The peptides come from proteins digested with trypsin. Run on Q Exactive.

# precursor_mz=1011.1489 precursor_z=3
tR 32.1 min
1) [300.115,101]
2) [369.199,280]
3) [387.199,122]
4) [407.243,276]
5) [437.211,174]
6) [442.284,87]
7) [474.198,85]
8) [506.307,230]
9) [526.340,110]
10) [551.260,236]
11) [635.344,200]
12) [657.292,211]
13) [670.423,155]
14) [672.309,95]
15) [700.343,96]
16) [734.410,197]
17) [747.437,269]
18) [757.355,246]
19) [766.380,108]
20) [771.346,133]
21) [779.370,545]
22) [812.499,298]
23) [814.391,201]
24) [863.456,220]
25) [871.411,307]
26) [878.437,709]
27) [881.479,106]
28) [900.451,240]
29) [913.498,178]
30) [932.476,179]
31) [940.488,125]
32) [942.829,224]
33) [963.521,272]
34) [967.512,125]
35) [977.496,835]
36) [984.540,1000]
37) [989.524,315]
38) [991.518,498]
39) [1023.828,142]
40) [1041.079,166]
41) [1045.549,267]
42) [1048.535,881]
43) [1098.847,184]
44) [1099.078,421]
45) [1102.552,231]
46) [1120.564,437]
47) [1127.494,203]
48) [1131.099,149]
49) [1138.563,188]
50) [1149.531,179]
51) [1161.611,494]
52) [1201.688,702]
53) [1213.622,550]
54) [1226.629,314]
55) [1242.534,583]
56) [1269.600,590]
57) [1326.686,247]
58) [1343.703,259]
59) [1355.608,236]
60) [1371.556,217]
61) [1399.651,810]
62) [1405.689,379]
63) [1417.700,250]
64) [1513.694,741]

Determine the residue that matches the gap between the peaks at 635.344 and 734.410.
The spacing of 99.066 matches valine (V), whose residue mass is 99.068.

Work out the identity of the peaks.
ion	m/z
y4	506.307
y5 +E	635.344
y6 +V	734.410
y7 +E	863.456
y8 +N	977.496
y9 +A	1048.535
y10 +L	1161.611
y12 +DE	1405.689
b3 +VTW	387.199
b7	900.451
b12	1399.651
b13 +N	1513.694
b13 2+	757.355
b15 2+ +LD	871.411
b20 2+	1149.531
y8-CH4SO	913.498
y9-CH4SO	984.540
b3-H2O	369.199

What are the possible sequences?
VTWLEDRPSGEENLDELANEVEVLM(ox)K
Assignment confidence: 0.90

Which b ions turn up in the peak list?
b3, b7, b12, b13, b15 and b20.